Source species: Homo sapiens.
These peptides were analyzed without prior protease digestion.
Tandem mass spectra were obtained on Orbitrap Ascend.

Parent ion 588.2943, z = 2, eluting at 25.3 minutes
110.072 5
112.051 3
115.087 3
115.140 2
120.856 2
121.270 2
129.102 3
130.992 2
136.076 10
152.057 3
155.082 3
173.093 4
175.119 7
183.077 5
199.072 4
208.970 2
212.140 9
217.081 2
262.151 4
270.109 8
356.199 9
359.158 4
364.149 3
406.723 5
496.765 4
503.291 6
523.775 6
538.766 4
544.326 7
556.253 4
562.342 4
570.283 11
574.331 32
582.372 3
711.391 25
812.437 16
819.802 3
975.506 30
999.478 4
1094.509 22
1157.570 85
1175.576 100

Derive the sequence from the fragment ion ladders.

The precursor sits at m/z 588.2943 with charge 2+, so the neutral mass is 1174.574 Da.

y series, C-terminal residue first, counted from water plus a proton (19.018):
y1 175.119: +156.101 = R
y2 262.151: +87.032 = S
y4 503.291: +241.140 = tentatively L/I + Q, order unknown
y5 574.331: +71.040 = A
y6 711.391: +137.060 = H
y7 812.437: +101.046 = T
y8 975.506: +163.069 = Y
Taking the last y ion from MH+ leaves 200.08 = tentatively A + E, or C + P, order unknown

From these steps alone: [gap 200.08]YTHA[gap 241.140]SR.

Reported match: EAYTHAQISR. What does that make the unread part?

The gap of 200.08 is EA, calculated 200.080.
The gap of 241.140 is QI, calculated 241.143.
Peptide mass: 1174.573 Da (calculated).

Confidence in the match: 99%
Peak annotations: 110.072 imm. H, 136.076 imm. Y, 173.093 a2, 175.119 y1, 183.077 b2-H2O, 262.151 y2, 356.199 y6²⁺, 364.149 b3, 406.723 y7²⁺, 503.291 y4, 523.775 y9²⁺, 574.331 y5, 711.391 y6, 812.437 y7, 975.506 y8, 1175.576 precursor